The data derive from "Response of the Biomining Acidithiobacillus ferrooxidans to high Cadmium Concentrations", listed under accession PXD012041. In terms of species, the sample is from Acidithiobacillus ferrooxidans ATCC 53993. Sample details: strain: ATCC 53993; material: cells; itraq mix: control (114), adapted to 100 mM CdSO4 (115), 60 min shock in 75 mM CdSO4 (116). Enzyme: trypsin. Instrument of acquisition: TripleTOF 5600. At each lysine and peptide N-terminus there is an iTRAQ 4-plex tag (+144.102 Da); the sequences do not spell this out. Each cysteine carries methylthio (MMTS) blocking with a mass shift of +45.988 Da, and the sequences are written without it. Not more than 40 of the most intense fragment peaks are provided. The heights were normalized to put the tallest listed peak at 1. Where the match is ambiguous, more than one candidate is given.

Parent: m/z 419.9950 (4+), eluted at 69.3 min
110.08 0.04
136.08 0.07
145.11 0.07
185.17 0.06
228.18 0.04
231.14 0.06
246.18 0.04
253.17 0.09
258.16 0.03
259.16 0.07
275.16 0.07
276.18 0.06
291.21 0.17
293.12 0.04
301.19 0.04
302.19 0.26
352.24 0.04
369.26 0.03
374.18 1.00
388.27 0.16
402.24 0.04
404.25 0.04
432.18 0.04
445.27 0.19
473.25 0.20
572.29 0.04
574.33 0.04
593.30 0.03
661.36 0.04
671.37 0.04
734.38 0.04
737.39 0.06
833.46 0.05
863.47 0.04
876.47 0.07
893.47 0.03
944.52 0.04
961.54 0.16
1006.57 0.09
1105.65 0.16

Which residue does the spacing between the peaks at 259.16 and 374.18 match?
A gap of 115.02 fits aspartate (D), residue mass 115.03.

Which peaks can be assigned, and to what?
| m/z | ion |
|---|---|
| 291.21 | y1 |
| 388.27 | y2 |
| 574.33 | y4 |
| 737.39 | y5 |
| 1006.57 | y7 |
| 1105.65 | y8 |
| 402.24 | y9 3+ |
| 259.16 | b2 |
| 374.18 | b3 |
| 473.25 | b4 |
| 876.47 | y6-NH3 |
| 369.26 | int(VIR) |

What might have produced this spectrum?
GGDVVVIRYEGPK (99%)

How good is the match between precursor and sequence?
The error is +0.5 ppm relative to the theoretical m/z of 419.9948.

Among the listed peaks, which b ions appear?
b2, b3 and b4.

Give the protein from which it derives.
Dihydroxy-acid dehydratase (ilvD, A0A2W1KKA0), residues 428 to 440.